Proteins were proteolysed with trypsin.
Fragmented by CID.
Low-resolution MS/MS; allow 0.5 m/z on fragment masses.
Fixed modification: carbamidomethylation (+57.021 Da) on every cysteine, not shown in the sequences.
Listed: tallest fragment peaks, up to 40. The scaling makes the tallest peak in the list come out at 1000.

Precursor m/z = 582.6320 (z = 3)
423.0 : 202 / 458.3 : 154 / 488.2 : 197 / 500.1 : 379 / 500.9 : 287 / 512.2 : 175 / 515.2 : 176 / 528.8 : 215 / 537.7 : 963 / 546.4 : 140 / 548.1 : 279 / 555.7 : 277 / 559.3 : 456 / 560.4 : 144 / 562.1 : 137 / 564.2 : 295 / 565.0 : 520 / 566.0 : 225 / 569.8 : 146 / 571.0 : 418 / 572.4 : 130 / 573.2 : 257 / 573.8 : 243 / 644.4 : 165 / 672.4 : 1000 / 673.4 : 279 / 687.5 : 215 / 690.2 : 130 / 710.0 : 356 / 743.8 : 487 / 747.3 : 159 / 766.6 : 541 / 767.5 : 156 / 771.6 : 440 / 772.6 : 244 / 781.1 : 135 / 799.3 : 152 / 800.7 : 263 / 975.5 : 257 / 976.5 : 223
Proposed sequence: VDLSDCGPMVLDALLK (90%)
Elemental formula: C75H128N18O25S2 | Mass error: +0.1 ppm | Intensity explained: 61% | Backbone bonds with an ion: 11 of 15 | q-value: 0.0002 | Observed mass: 1744.874 Da | Residues the ladder does not order: V1-D2, S4-C6, D12-A13
Peak annotations: 423.0 b8++ | 488.2 b9++ | 500.1 y9++ | 512.2 b5-H2O | 528.8 y10++ or b10-H2O++ | 537.7 b10++ | 559.3 y5 | 560.4 y5 13C | 672.4 y6 | 673.4 y6 13C | 687.5 b13++ | 690.2 b6 | 710.0 y13++ | 743.8 b14++ | 747.3 b7 | 766.6 y14++ | 771.6 y7 | 772.6 y7 13C | 800.7 b15++ | 975.5 b9